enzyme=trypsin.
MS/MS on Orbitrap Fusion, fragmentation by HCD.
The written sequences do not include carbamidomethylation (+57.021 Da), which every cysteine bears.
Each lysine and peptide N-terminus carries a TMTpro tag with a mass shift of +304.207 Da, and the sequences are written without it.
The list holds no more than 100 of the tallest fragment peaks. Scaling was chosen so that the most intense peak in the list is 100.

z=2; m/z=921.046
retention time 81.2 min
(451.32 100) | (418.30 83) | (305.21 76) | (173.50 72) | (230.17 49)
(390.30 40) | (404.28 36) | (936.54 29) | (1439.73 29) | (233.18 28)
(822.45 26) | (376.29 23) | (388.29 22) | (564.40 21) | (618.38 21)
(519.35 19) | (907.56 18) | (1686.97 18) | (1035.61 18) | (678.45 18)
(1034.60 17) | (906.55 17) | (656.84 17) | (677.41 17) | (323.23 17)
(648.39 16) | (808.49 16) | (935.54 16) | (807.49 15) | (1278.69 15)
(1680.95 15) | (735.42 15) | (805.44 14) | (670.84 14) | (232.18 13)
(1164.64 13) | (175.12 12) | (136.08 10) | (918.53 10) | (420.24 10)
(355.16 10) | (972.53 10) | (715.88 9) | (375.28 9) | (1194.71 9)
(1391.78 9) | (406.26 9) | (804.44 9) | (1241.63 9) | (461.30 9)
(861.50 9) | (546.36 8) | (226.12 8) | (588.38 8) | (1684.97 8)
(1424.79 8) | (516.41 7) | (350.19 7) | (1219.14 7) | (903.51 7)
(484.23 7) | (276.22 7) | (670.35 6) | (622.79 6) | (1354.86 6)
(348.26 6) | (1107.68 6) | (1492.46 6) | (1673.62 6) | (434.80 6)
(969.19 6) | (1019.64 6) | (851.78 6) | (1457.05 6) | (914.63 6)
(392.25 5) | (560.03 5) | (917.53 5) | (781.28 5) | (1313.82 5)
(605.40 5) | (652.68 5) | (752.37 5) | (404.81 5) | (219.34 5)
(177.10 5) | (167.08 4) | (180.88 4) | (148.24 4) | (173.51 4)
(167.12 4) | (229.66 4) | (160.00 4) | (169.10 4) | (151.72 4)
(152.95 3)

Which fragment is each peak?
y1 at 451.32; b1 at 418.30; intact tag at 305.21; a1 at 390.30; b5 at 822.45; y2 at 564.40; b2 at 519.35; y5 isotope at 907.56; b7 isotope at 1035.61; y3 at 678.45; b7 at 1034.60; y5 at 906.55; b3 at 648.39; b6 at 935.54; y4 at 807.49; b4 at 735.42; b5-18 at 804.44; y6 at 1019.64; b6-18 at 917.53

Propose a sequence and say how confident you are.
ITESSIVENLK - 0.99

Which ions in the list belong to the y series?
y1, y2, y3, y4, y5 and y6.